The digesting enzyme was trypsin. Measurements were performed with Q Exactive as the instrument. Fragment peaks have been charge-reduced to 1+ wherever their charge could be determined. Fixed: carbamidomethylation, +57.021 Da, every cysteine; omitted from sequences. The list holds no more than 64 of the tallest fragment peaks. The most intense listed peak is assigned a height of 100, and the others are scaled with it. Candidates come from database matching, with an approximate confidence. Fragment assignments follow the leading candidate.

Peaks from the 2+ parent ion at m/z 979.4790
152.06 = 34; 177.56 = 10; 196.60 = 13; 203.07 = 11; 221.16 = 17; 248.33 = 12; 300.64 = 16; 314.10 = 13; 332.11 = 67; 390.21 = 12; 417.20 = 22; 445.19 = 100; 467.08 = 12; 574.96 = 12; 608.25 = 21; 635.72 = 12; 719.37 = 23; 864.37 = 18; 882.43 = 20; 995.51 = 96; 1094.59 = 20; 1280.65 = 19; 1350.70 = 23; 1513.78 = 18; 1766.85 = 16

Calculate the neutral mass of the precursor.
1956.943 Da, obtained as 2 × (m/z − 1.00728).

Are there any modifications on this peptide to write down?
Yes (acetylation on the N-terminus).

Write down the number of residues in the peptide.
Number of residues: 17.

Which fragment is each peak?
- 390.21: y3+ +SQR
- 719.37: y6+ +SEI
- 882.43: y7+ +Y
- 995.51: y8+ +L
- 1094.59: y9+ +V
- 1350.70: y12+ +ANA
- 1513.78: y13+ +Y
- 332.11: b3+ +(ac)-SSD
- 445.19: b4+ +L
- 608.25: b5+ +Y
- 864.37: b8+ +ANA
- 314.10: b3-H2O+
- 417.20: a4+
- 203.07: internal SD

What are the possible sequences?
  (ac)-SSDLYANAVLYSEISQR, probability 99%

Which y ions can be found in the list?
y3, y6, y7, y8, y9, y12 and y13.

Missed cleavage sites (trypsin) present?
No.

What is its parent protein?
Nucleolar protein dao-5 (dao-5, Q9XVS4), residues 2 to 18.